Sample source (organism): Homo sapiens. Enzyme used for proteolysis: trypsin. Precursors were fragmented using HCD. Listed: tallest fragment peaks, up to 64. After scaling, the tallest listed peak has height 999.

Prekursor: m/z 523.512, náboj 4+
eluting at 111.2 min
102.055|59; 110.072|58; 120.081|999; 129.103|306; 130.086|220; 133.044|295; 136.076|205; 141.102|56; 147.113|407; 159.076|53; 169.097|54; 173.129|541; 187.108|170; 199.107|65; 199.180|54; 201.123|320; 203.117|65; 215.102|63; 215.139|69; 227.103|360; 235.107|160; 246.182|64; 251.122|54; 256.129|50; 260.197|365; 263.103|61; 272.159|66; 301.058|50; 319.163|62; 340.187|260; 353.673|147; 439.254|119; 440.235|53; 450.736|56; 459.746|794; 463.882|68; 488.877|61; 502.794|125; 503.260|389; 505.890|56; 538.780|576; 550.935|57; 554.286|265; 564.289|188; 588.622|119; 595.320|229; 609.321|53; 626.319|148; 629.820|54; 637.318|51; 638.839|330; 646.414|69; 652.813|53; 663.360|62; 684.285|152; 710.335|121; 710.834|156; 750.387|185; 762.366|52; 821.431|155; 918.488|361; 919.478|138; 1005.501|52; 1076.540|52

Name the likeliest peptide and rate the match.
PEIVDTC(cam)SLASPASVC(cam)RTK
Reliability: secure, 99%

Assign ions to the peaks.
imm E at 102.055 | y1-H2O at 129.103 | y1-NH3 at 130.086 | imm C(cam) at 133.044 | PA-CO internal at 141.102 | y1 at 147.113 | AS internal at 159.076 | PA internal at 169.097 | SL-CO internal at 173.129 | SV internal at 187.108 | a2 at 199.107 | SL internal at 201.123 | VD internal at 215.102 | b2 at 227.103 | ASP internal at 256.129 | SLA internal at 272.159 | b3 at 340.187 | b4 at 439.254 | y8-H2O^2 at 450.736 | y8^2 at 459.746 | y9^2 at 503.260 | y10^2 at 538.780 | b5 at 554.286 | y4 at 564.289 | y11^2 at 595.320 | b6-H2O at 637.318 | y12^2 at 638.839 | y5 at 663.360 | y13-NH3^2 at 710.335 | y13-NH3^2 isotope at 710.834 | y6 at 750.387 | y7 at 821.431 | y8 at 918.488 | y9 at 1005.501 | y10 at 1076.540